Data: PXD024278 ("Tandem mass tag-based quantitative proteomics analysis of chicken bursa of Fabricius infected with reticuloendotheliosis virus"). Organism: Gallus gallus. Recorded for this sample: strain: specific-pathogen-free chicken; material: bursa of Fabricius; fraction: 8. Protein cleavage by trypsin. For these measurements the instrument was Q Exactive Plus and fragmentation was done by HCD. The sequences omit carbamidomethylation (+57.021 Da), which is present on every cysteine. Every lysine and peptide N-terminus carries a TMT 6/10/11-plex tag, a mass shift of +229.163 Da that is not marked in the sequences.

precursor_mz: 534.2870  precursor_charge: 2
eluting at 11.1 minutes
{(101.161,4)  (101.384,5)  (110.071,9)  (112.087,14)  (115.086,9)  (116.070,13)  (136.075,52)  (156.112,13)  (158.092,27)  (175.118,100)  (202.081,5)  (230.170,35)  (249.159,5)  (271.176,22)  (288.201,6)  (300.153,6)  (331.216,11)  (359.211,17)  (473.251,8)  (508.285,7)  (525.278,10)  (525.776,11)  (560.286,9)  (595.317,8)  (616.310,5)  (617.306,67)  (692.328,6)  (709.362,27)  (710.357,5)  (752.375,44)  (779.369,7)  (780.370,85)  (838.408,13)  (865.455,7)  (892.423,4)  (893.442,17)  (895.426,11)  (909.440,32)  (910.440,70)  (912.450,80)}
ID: ENSGYLR
Posterior probability: 0.99
Could also be: n/a
PTMs: only the fixed ones
Elemental formula: C43[13C]4H75N12[15N]O15
Precursor mass error: -1.5 ppm
Bonds covered: 6 of 6
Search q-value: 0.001
Organism: Gallus gallus
Ion assignments: y1 +R = 175.118, y2 +L = 288.201, y4 +GY = 508.285, y5 +S = 595.317, y6 +N = 709.362, b1 +E = 359.211, b2 +N = 473.251, b3 +S = 560.286, b4 +G = 617.306, b5 +Y = 780.370, y1-NH3 = 158.092, y2-NH3 = 271.176, y6-NH3 = 692.328, a1 = 331.216, a5 = 752.375, precursor-H2O^2 = 525.278, precursor-NH3^2 = 525.776, int NS = 202.081, imm R-NH3 = 112.087, imm Y = 136.075, tag ion = 230.170